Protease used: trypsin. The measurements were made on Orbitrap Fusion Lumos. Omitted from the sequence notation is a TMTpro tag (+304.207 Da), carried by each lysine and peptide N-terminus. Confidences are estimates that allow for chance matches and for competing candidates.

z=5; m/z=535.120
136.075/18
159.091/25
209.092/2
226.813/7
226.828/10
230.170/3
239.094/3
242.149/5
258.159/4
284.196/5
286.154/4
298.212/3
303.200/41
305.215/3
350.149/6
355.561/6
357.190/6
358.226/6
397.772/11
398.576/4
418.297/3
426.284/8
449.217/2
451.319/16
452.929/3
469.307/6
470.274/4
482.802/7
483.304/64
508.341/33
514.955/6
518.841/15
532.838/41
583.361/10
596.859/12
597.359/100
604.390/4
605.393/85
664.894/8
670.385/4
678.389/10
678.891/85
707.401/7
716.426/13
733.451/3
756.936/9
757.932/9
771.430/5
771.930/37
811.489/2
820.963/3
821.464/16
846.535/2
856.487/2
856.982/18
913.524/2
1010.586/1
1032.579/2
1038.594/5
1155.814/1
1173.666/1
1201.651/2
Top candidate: GKGNVEYWVALIQPGK
Conf.: 99%
Alternative assignments: -
Mods: only the fixed ones | Monoisotopic mass: 2670.5679 Da | Intensity explained: 79% | Cleavages seen: 14 of 15 | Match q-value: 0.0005 | Precursor neutral mass: 2670.564 Da
Ion assignments:
* 451.319 = y1
* 508.341 = y2
* 605.393 = y3
* 303.200 = y3²⁺
* 733.451 = y4
* 846.535 = y5
* 397.772 = b2²⁺
* 426.284 = b3²⁺
* 483.304 = b4²⁺
* 532.838 = b5²⁺
* 597.359 = b6²⁺
* 678.891 = b7²⁺
* 771.930 = b8²⁺
* 821.464 = b9²⁺
* 856.982 = b10²⁺
* 913.524 = b11²⁺
* 716.426 = y4-NH3
* 242.149 = internal IQ
* 258.159 = internal WV-CO
* 284.196 = internal VAL
* 286.154 = internal WV
* 298.212 = internal ALI
* 350.149 = internal YW
* 357.190 = internal WVA
* 449.217 = internal YWV
* 470.274 = internal WVAL
* 136.075 = imm(Y)
* 159.091 = imm(W)
* 305.215 = tag ion